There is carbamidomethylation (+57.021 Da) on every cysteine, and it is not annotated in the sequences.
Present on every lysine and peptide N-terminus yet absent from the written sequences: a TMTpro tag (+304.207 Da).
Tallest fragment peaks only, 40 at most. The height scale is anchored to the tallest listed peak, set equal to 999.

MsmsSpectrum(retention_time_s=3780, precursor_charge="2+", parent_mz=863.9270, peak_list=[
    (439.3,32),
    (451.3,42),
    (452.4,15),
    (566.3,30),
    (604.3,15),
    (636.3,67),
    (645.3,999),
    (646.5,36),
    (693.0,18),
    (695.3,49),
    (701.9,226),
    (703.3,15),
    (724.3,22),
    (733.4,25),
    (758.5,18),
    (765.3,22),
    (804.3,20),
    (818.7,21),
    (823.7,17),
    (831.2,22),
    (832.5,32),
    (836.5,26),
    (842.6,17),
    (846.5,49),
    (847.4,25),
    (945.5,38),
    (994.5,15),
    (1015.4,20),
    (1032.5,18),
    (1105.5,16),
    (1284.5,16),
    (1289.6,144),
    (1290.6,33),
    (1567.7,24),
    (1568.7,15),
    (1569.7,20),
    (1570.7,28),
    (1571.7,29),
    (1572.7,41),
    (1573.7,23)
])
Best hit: GLEEAVESACAMR
Confidence: 70%
Close rivals: another sequence or form (prob. 30%)
Peak assignments:
y6: 695.3
b4: 733.4
b7: 1032.5
y10-H2O: 1105.5
b3: 604.3

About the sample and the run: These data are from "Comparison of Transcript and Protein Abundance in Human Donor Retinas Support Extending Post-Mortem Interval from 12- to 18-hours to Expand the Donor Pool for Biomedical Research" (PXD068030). Derived from Homo sapiens. The sample: material: retina (macular punch inferior to fovea); mixed in multiplex: post-mortem interval 12 h and 18 h, 7 donors; fraction: high pH fraction 20% acetonitrile. The digest was prepared with trypsin. Mass spectrometer Orbitrap Eclipse, fragmentation CID. Fragment tolerance: 0.5 m/z.